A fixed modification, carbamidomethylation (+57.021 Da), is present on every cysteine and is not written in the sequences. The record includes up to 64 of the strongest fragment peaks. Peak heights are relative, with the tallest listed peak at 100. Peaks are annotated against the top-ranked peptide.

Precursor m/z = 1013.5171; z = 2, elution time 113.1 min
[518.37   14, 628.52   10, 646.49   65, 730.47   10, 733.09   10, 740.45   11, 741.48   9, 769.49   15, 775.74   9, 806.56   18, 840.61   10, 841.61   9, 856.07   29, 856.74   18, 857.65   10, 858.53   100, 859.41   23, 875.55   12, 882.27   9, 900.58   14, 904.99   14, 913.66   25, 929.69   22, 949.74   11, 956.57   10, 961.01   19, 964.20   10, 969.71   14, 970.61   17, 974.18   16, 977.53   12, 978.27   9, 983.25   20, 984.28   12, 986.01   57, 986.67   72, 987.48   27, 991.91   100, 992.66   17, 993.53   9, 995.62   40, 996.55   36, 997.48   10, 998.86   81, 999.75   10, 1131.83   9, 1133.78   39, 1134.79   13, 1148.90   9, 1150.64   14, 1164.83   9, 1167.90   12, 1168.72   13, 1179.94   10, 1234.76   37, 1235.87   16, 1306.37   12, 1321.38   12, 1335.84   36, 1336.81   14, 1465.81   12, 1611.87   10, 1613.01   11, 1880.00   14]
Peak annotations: y5-18 at 628.52, y5 at 646.49, y13^2+ at 733.09, y14^2+ at 806.56, y7-18 at 840.61, y15^2+ at 856.07, y7 at 858.53, y7 M+1 at 859.41, b8-18 at 875.55, y16^2+ at 913.66, y8 at 929.69, y17^2+ at 964.20, y9 at 986.67, y9 M+1 at 987.48, y10 at 1133.78, y10 M+1 at 1134.79, b11-18 at 1150.64, b11 at 1168.72, y11 at 1234.76, y11 M+1 at 1235.87, y12 at 1335.84, y12 M+1 at 1336.81, y14 at 1611.87, y14 M+1 at 1613.01, b17 at 1880.00
Sequence: VTDVFETTFGAPDMRLVK (confidence 0.99)
Molecular formula: C91H144N22O28S; Error: -2.2 ppm; Matched intensity: 47%; Backbone bonds with an ion: 13 of 17; Protein: Uncharacterized protein YhfF (yhfF, O07604); Organism: Bacillus subtilis; Residues the ladder does not order: P12-D13, M14-V17

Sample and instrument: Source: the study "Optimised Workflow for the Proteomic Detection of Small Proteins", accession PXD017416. The sample comes from Bacillus subtilis subsp. subtilis str. 168. The sample: strain: 168 trp+; material: cells; extract: Lys-C digest; method: LTQ Orbitrap Elite, CID. The data were collected using CID fragmentation. MS2 resolution: low (0.5 m/z tolerance).